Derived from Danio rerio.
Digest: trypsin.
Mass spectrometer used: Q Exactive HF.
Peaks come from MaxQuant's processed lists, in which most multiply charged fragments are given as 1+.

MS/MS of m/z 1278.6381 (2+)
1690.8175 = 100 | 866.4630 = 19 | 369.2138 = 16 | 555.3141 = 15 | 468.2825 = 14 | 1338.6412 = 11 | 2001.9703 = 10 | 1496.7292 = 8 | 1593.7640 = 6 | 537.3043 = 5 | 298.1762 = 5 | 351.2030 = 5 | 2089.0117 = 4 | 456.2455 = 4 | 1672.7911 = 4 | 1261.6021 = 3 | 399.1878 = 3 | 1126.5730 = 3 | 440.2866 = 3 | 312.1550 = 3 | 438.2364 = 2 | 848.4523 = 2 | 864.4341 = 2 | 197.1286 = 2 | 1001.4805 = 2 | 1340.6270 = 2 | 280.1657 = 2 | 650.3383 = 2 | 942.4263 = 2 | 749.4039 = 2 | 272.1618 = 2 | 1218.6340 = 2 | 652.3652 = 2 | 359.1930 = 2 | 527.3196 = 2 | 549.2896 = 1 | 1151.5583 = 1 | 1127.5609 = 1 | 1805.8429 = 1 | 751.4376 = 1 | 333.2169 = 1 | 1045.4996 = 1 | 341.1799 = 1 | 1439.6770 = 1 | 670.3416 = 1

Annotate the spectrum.
333.2169 -> y3 +SVK, 549.2896 -> y5 +SE, 650.3383 -> y6 +T, 749.4039 -> y7 +V, 864.4341 -> y8 +D, 1126.5730 -> y10 +YV, 1338.6412 -> y12 +PD, 1439.6770 -> y13 +T, 1496.7292 -> y14 +G, 1690.8175 -> y16 +PP, 1805.8429 -> y17 +D, 2001.9703 -> y19 +PV, 1001.4805 -> y19^2+, 2089.0117 -> y20 +S, 197.1286 -> b2 +PV, 298.1762 -> b3 +T, 369.2138 -> b4 +A, 468.2825 -> b5 +V, 555.3141 -> b6 +S, 652.3652 -> b7 +P, 751.4376 -> b8 +V, 866.4630 -> b9 +D, 1218.6340 -> b13, 1593.7640 -> b16 +PDY, 1672.7911 -> y16-H2O, 280.1657 -> b3-H2O, 351.2030 -> b4-H2O, 537.3043 -> b6-H2O, 848.4523 -> b9-H2O, 440.2866 -> a5, 527.3196 -> a6, 272.1618 -> int(VTA), 312.1550 -> int(PVD), 359.1930 -> int(TAVS), 399.1878 -> int(SPVD)

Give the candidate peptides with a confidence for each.
PVTAVSPVDPPGTPDYVDVTSESVK, probability 0.99

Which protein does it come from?
Titin isoform X1 (ttn.1, A0AC58GHJ4), residues 22191 to 22215.

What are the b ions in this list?
b2, b3, b4, b5, b6, b7, b8, b9, b13 and b16.

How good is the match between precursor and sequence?
A theoretical m/z of 1278.6394 puts the error at -1.0 ppm.

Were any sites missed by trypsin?
None.